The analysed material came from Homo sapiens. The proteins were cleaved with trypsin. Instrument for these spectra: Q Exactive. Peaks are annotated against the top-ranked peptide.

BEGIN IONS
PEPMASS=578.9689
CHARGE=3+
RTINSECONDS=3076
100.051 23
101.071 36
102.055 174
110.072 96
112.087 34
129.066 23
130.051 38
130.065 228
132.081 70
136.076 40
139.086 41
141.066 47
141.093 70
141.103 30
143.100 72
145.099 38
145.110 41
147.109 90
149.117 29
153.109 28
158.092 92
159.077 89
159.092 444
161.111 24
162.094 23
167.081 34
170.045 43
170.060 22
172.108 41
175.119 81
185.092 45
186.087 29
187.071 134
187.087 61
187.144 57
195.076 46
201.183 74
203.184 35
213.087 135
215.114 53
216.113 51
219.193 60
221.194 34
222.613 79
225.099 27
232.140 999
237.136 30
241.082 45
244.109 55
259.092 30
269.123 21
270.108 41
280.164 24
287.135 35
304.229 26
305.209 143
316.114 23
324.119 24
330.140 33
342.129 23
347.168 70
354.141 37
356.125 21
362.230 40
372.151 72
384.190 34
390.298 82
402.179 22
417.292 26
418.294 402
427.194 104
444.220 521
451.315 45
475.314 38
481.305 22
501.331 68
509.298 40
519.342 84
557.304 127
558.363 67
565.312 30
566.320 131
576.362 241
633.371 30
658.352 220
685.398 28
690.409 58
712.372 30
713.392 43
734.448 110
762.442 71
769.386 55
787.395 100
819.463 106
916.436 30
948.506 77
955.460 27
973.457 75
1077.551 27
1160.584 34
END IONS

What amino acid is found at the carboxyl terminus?
Arginine (R).

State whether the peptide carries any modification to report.
Yes, it is modified: an iTRAQ 8-plex tag on the N-terminus.

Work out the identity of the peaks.
mz,ion
175.12,y1 +R
232.14,y2 +G
347.17,y3 +D
444.22,y4 +P
222.61,y4^2
557.30,y5 +L
658.35,y6 +T
787.40,y7 +E
916.44,y8 +E
973.46,y9 +G
418.29,b1 +(itraq8)-I
519.34,b2 +T
576.36,b3 +G
762.44,b4 +W
819.46,b5 +G
948.51,b6 +E
1077.55,b7 +E
158.09,y1-17
215.11,y2-17
330.14,y3-17
427.19,y4-17
769.39,y7-18
501.33,b2-18
1160.58,b8-18
390.30,a1
734.45,a4
141.07,int(TG-18)
159.08,int(TG)
185.09,int(PD-28)
187.07,int(GE)
213.09,int(PD)
216.11,int(GW-28)
241.08,int(EE-18)
244.11,int(GW)
259.09,int(EE)
270.11,int(PDG)
316.11,int(GEE)
402.18,int(TGWG)
102.06,imm(E)
112.09,imm(R-17)
159.09,imm(W)

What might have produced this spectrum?
1. (itraq8)-ITGWGEETLPDGR (prob. 0.99)

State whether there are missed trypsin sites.
The peptide contains none.